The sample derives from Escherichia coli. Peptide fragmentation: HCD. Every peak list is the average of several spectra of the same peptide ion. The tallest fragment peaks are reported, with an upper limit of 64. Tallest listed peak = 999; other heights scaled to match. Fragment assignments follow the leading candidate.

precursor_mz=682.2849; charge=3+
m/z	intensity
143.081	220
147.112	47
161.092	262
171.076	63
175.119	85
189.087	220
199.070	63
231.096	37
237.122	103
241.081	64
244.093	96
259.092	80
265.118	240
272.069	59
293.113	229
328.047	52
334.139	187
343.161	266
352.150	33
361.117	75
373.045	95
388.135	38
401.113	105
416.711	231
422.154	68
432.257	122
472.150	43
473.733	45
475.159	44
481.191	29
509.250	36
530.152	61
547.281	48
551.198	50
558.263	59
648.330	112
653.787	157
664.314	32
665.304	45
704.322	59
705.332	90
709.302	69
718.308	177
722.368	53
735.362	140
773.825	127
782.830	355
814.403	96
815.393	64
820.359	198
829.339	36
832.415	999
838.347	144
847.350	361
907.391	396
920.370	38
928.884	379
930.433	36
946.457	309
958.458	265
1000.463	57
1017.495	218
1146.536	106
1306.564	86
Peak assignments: 147.112 y1, 432.257 y3, 547.281 y4, 648.330 y5, 735.362 y6, 832.415 y7, 416.711 y7++, 946.457 y8, 473.733 y8++, 1017.495 y9, 509.250 y9++, 1146.536 y10, 1306.564 y11, 653.787 y11++, 718.308 y12++, 782.830 y13++, 847.350 y14++, 928.884 y15++, 189.087 b2, 352.150 b3, 481.191 b4, 814.403 y7-H2O, 815.393 y7-NH3, 1000.463 y9-NH3, 709.302 y12-H2O++, 773.825 y13-H2O++, 838.347 y14-H2O++, 920.370 y15-NH3++, 171.076 b2-H2O, 334.139 b3-H2O, 161.092 a2, 231.096 int. EE-CO, 237.122 int. TY-CO, 241.081 int. EE-H2O, 259.092 int. EE, 265.118 int. TY, 293.113 int. YE, 361.117 int. C[Carbamidomethyl]EA, 388.135 int. EEE, 422.154 int. YEE, 475.159 int. C[Carbamidomethyl]EAN, 551.198 int. YEEE
Call: STYEEEC[Carbamidomethyl]EANPSTDREK, 0.99
Mods: carbamidomethylation on C7; Formula: C81H125N23O37S; Calculated mass: 2043.8327 Da; Bond coverage: 14 of 16; Source protein: Carbamoyl phosphate synthase large chain (carB, P00968); Protein positions: 545-561